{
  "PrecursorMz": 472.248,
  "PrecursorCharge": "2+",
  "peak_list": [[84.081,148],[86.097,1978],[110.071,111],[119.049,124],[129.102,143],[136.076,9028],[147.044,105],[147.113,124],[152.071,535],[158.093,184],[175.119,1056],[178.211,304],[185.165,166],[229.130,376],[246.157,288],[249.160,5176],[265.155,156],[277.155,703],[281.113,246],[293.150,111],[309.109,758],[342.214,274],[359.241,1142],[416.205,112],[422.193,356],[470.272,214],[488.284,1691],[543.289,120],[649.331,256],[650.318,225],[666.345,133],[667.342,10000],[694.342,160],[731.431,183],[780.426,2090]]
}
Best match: [Acetyl]-LDNAELAR
Chance of being right: 99%
PTMs: acetylation on the N-terminus; Calculated monoisotopic mass: 942.4771 Da; Bonds covered: 4 of 7; Order not fixed by the main ion series: L1-A4
Annotated peaks: 86.097 L/I immonium, 158.093 y1-17, 175.119 y1, 229.130 y2-17, 246.157 y2, 342.214 y3-17, 359.241 y3, 470.272 y4-18, 488.284 y4

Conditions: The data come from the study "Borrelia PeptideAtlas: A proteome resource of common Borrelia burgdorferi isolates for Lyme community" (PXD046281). The sample was taken from Borreliella burgdorferi. The sample: run type: fraction series; strain: B31-5A4; extract: total proteome, high pH reversed-phase fractionation; fraction: fraction 1.